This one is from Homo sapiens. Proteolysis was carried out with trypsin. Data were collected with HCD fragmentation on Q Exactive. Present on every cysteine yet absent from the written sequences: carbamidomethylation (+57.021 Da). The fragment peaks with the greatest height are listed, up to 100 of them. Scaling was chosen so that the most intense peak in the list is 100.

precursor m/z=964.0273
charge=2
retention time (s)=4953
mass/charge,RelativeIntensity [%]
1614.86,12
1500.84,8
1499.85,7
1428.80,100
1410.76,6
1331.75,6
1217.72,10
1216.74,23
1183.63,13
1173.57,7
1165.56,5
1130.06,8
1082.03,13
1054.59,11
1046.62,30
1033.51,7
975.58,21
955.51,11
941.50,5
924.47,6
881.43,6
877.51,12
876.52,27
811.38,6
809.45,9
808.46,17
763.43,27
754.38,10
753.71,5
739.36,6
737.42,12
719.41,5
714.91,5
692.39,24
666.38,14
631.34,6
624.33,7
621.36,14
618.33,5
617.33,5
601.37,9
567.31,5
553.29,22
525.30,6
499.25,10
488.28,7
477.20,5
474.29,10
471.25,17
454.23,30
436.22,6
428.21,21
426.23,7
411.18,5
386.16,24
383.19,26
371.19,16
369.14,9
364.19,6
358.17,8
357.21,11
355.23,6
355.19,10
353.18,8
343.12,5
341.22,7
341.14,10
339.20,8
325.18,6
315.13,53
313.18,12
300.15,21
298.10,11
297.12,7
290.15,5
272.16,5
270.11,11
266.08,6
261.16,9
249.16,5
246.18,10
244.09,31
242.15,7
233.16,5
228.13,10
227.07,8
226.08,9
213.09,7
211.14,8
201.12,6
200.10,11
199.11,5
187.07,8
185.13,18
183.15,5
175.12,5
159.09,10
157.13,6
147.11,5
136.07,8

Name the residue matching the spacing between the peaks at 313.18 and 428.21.
Gap 115.03: aspartate (D), residue mass 115.03.

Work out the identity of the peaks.
147.11 y1, 157.13 a2, 185.13 b2, 242.15 int(GLA), 246.18 y2, 270.11 int(PDG), 290.15 int(AAF), 313.18 b3, 315.13 int(AQD), 341.14 int(APDG), 341.22 int(GLAV), 355.23 int(AVLA), 357.21 y3-18, 383.19 int(PDGL), 386.16 int(AQDA), 411.18 b4-17, 428.21 b4, 454.23 int(PDGLA), 471.25 a5, 474.29 y4, 499.25 b5, 553.29 int(PDGLAV), 621.36 y5, 666.38 y13^2, 692.39 y6, 714.91 y14^2, 763.43 y7, 876.52 y8, 881.43 b9, 955.51 precursor-17^2, 975.58 y9, 1046.62 y10, 1216.74 y12, 1331.75 y13, 1428.80 y14, 1499.85 y15, 1500.84 y15 13C, 1614.86 y16

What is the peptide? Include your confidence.
IAQDAPDGLAVLAAFVEVK
Probability: 99%